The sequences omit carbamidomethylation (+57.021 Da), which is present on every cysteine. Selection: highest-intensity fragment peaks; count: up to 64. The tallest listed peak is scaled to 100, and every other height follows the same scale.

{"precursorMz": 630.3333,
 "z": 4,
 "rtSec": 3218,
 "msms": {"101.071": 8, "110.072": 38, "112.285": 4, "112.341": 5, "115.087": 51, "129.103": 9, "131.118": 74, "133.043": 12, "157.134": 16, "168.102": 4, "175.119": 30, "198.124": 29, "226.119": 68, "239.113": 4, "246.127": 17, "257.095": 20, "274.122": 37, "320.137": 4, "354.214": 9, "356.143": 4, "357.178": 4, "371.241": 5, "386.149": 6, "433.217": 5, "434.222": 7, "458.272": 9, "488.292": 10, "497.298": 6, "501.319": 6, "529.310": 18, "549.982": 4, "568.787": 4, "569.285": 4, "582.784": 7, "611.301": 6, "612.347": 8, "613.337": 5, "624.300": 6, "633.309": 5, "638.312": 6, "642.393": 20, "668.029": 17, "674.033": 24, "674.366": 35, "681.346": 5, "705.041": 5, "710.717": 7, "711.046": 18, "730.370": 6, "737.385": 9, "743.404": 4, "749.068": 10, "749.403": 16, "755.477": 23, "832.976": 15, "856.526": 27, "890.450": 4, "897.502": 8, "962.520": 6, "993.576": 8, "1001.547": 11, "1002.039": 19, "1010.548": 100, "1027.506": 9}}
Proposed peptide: ICPQPEEHRIQHHTLLASPVR
How sure: 0.99
Alternative assignments: none
Modifications: only the fixed ones; Formula: C109H176N36O31S; Precursor error: +0.7 ppm; Bonds covered: 12 of 20; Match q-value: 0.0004; Species: Bos taurus; Precursor neutral mass: 2517.304 Da; Residues whose order the peaks leave open: I1-C2, P3-Q4, P5-E6, H8-H12, P19-V20
Annotated peaks: 101.071 = Q immonium | 110.072 = H immonium | 133.043 = C(cam) immonium | 175.119 = y1 | 198.124 = int(PQ-CO) | 226.119 = int(PQ) | 239.113 = int(HT) | 246.127 = a2 | 274.122 = b2 | 354.214 = y3-NH3 | 356.143 = int(PEE) | 371.241 = y3 | 386.149 = int(CPQ) | 458.272 = y4 | 488.292 = y9-H2O^2 | 497.298 = y9^2 | 529.310 = y5 | 642.393 = y6 | 674.033 = y17^3 | 674.366 = y17^3 13C | 749.068 = y19^3 | 749.403 = y19^3 13C | 755.477 = y7 | 832.976 = y14^2 | 856.526 = y8 | 897.502 = y15^2 | 993.576 = y9 | 1001.547 = y17-H2O^2 | 1002.039 = y17-NH3^2 | 1010.548 = y17^2

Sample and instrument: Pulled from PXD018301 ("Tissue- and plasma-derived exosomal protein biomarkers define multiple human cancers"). Species in the dataset: Homo sapiens and Mus musculus. Sample conditions: material: exosomes from cell culture supernatant; extract: sequential ultracentrifugation, tryptic digest. The sample was digested using trypsin. Fragmentation was done with HCD.